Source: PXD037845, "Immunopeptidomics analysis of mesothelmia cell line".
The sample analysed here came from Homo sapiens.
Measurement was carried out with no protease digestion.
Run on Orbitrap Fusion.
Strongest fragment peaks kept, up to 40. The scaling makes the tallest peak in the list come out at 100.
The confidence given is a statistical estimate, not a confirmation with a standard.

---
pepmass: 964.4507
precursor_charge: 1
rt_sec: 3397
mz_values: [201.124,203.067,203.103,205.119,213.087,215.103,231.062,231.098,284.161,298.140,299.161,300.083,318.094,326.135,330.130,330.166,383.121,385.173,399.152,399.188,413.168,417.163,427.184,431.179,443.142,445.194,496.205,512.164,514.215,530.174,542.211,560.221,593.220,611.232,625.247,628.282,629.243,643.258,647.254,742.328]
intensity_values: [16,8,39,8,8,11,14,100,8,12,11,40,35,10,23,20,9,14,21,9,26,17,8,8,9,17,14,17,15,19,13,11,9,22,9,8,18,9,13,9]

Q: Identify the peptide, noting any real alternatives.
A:
1) TEVDDSLSV | 99%

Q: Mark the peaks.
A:
203.103,a2
205.119,y2
231.098,b2
300.083,internal-DDS-H2O
318.094,internal-DDS
330.130,internal-VDD
330.166,b3
417.163,internal-VDDS
427.184,b4-H2O
431.179,internal-DDSL
445.194,b4
542.211,b5-H2O
560.221,b5
629.243,b6-H2O
647.254,b6
742.328,b7-H2O

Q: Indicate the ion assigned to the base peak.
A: For m/z 231.098, the assignment is b2: the first 2 residues (TE), charge 1+.